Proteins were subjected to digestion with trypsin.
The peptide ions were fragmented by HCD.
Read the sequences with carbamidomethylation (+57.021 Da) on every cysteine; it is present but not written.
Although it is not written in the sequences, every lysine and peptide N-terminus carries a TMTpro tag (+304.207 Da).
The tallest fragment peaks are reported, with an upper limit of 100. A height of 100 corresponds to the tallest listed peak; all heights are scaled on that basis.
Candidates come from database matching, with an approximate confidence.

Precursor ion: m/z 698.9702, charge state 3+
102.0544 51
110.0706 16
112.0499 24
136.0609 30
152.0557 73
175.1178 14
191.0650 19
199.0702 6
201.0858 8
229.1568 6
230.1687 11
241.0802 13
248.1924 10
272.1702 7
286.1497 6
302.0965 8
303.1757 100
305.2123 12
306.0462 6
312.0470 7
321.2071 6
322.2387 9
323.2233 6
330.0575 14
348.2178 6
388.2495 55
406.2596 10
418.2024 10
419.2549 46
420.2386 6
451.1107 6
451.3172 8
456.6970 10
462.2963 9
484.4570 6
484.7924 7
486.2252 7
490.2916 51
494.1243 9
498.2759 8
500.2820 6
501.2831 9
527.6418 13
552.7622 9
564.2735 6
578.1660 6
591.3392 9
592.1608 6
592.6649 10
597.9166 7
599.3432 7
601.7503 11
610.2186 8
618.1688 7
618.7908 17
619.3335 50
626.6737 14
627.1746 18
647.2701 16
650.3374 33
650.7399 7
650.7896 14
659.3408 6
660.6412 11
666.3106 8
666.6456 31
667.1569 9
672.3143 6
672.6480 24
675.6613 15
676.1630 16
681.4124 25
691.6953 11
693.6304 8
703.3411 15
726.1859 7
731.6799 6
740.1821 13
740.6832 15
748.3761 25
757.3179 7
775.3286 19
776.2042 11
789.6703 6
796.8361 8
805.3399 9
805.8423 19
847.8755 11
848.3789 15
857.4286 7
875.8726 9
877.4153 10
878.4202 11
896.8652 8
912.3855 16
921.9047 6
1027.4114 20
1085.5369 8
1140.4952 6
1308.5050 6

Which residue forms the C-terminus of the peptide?
Arginine (R)

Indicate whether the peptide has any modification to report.
Yes. On the peptide: phosphorylation on T1.

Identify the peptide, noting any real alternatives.
T[Phospho]PNEEIDHQNDDQR
Estimated confidence: confident

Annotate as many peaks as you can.
102.0544 → imm E
110.0706 → imm H
175.1178 → y1+
286.1497 → y2-NH3+
303.1757 → y2+
305.2123 → whole tag
418.2024 → y3+
456.6970 → y7++
486.2252 → b1+
599.3432 → b3-H3PO4+
647.2701 → y5+
666.3106 → prec-H3PO4+++
757.3179 → y6-H2O+
775.3286 → y6+
805.3399 → y13++
847.8755 → b12-H3PO4++
848.3789 → b12-H3PO4++ isotope
857.4286 → b5-H3PO4+
896.8652 → b12++
912.3855 → y7+
1027.4114 → y8+
1085.5369 → b7-H3PO4+
1140.4952 → y9+

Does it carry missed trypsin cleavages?
The peptide contains none.

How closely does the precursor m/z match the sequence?
That is an error of -4.2 ppm, since the calculated m/z is 698.9731.

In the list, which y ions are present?
y1, y2, y3, y5, y6, y7, y8, y9 and y13.

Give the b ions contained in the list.
b1 and b12.